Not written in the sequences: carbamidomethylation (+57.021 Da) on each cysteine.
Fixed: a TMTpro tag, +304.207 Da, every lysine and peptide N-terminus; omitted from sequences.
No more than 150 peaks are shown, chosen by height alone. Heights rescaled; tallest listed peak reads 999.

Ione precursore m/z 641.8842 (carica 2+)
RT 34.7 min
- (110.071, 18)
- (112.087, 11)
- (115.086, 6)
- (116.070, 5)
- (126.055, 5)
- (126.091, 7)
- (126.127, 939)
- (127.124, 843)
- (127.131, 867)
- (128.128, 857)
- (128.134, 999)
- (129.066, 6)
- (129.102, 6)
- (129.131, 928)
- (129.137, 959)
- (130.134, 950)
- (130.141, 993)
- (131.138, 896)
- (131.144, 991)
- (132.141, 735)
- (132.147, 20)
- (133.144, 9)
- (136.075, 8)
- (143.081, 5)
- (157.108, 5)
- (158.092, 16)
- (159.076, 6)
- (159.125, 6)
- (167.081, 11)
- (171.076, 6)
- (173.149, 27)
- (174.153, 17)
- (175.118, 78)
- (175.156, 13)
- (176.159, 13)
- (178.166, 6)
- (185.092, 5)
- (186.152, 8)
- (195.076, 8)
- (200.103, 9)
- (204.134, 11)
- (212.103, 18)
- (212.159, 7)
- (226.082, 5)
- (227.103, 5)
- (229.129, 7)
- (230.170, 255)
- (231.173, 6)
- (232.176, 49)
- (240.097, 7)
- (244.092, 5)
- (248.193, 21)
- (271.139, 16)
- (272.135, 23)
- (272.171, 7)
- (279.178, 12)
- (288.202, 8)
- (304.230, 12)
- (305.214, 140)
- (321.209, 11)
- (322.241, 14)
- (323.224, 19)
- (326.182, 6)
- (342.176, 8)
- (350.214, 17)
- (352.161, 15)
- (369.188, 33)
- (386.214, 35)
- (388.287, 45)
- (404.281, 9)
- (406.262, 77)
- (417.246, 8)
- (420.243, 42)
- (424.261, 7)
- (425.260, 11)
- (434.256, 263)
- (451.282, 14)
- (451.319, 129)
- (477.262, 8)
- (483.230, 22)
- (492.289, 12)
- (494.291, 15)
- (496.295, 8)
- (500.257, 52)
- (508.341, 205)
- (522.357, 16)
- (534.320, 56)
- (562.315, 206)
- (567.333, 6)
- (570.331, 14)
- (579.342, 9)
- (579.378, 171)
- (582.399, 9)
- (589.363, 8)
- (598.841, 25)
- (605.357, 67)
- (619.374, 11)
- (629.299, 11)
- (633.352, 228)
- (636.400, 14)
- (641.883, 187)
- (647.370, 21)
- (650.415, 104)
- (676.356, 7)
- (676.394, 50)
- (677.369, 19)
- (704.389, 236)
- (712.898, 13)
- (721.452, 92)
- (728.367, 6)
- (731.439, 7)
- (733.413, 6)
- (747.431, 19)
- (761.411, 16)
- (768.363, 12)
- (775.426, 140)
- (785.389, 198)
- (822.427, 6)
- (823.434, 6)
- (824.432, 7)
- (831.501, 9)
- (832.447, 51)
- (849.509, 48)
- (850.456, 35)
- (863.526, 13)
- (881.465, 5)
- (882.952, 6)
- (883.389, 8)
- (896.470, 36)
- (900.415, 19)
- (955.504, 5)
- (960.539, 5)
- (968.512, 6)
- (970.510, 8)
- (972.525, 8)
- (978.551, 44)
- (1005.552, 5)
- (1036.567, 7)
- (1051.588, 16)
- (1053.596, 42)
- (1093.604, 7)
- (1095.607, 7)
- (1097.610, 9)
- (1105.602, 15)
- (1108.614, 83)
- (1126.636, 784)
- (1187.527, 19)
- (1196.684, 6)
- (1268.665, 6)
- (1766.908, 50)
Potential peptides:
  EQAAAGK: 99%
Modifications: only the fixed ones; Formula: C43[13C]14H97N11[15N]4O17; Explained intensity: 83%; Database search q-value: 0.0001
Interpreted peaks:
mz,ion
115.09,AA-CO internal
126.13,tag reporter
127.12,tag reporter
127.13,tag reporter
128.13,tag reporter
128.13,tag reporter
129.07,AG internal
129.13,tag reporter
129.14,tag reporter
130.13,tag reporter
130.14,tag reporter
131.14,tag reporter
131.14,tag reporter
132.14,tag reporter
132.15,tag reporter
133.14,tag reporter
143.08,AA internal
200.10,QA internal
271.14,QAA internal
305.21,tag ion
342.18,QAAA internal
406.26,a1
425.26,y6++
434.26,b1
451.32,y1
508.34,y2
534.32,a2
562.32,b2
579.38,y3
605.36,a3
633.35,b3
641.88,parent++
650.42,y4
676.39,a4
704.39,b4
721.45,y5
747.43,a5
775.43,b5
832.45,b6
849.51,y6

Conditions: This sample is of Mus musculus origin. Experimental condition: material: chondrocytes; extract: total protein (unenriched); fraction: 12. Digest: trypsin. Instrument = Orbitrap Fusion Lumos.